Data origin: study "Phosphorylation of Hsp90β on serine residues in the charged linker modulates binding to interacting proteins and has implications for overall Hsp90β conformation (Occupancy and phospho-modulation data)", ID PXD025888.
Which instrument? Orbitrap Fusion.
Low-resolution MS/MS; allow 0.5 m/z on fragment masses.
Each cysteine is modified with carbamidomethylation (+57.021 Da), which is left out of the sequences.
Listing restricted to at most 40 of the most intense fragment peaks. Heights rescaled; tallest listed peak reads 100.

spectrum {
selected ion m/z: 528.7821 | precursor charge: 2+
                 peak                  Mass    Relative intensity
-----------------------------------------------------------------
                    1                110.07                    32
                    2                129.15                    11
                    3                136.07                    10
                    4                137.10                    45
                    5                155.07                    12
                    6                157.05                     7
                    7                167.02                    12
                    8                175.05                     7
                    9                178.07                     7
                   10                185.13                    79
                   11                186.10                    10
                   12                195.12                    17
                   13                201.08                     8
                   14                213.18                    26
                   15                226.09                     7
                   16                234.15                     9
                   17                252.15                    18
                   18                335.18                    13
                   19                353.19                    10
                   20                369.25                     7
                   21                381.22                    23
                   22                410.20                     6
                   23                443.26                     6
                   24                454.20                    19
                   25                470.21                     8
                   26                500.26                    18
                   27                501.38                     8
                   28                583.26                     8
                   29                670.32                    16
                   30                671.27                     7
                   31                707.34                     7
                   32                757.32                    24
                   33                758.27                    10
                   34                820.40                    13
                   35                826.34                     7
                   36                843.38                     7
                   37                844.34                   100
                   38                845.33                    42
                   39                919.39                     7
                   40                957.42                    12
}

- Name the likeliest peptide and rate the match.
  VLSSSETPAR(+10), confident, 99%

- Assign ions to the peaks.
  167.02 (y1-18), 185.13 (y1 or a2), 195.12 (b2-18), 213.18 (b2), 335.18 (y3-18), 353.19 (y3), 369.25 (b4-18), 454.20 (y4), 470.21 (y9-18(2+)), 583.26 (y5), 670.32 (y6), 671.27 (y6 isotope), 757.32 (y7), 758.27 (y7 isotope), 826.34 (y8-18), 844.34 (y8), 845.33 (y8 isotope), 957.42 (y9)

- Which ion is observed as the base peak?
  That peak, m/z 844.34, is y8: the last 8 residues (SSSETPAR), charge 1+.

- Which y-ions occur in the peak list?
  y3, y4, y5, y6, y7, y8 and y9.

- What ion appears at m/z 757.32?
  The peak at m/z 757.32 is y7: the last 7 residues (SSETPAR), charge 1+.